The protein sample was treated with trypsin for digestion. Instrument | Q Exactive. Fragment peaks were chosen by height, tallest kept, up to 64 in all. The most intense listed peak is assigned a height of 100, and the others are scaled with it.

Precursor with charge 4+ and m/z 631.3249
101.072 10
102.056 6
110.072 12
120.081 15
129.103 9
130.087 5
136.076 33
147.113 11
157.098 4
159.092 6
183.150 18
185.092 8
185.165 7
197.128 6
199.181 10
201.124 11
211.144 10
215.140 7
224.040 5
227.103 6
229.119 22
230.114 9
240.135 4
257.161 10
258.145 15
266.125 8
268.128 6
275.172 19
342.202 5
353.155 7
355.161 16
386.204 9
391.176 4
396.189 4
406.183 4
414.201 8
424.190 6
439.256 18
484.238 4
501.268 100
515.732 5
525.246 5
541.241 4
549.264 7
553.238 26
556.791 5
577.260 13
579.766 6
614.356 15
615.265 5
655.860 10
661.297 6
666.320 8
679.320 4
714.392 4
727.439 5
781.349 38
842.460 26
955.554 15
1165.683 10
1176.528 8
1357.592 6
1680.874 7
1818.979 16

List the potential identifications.
GAHSAEIDPSTQYPIIDLLPEQK, probability 99%

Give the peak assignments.
147.113 -> y1+, 275.172 -> y2+, 501.268 -> y4+, 614.356 -> y5+, 727.439 -> y6+, 842.460 -> y7+, 955.554 -> y8+, 1165.683 -> y10+, 266.125 -> b3+, 353.155 -> b4+, 424.190 -> b5+, 553.238 -> b6+, 666.320 -> b7+, 781.349 -> b8+, 391.176 -> b8++, 1357.592 -> b13+, 129.103 -> y1-H2O+, 130.087 -> y1-NH3+, 257.161 -> y2-H2O+, 258.145 -> y2-NH3+, 386.204 -> y3-H2O+, 484.238 -> y4-NH3+, 655.860 -> y11-H2O++, 406.183 -> b5-H2O+, 1176.528 -> b12-H2O+, 101.072 -> a2+, 525.246 -> a6+, 157.098 -> internal PS-CO, 183.150 -> internal PI-CO, 185.092 -> internal PS, 201.124 -> internal ID-CO, 211.144 -> internal PI, 227.103 -> internal PE, 229.119 -> internal ID, 230.114 -> internal TQ, 342.202 -> internal IID, 355.161 -> internal PEQ, 414.201 -> internal PSTQ, 439.256 -> internal PIID, 577.260 -> internal PSTQY, 102.056 -> imm E, 110.072 -> imm H, 136.076 -> imm Y

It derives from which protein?
CTP synthase (pyrG, P13242), residues 400 to 422.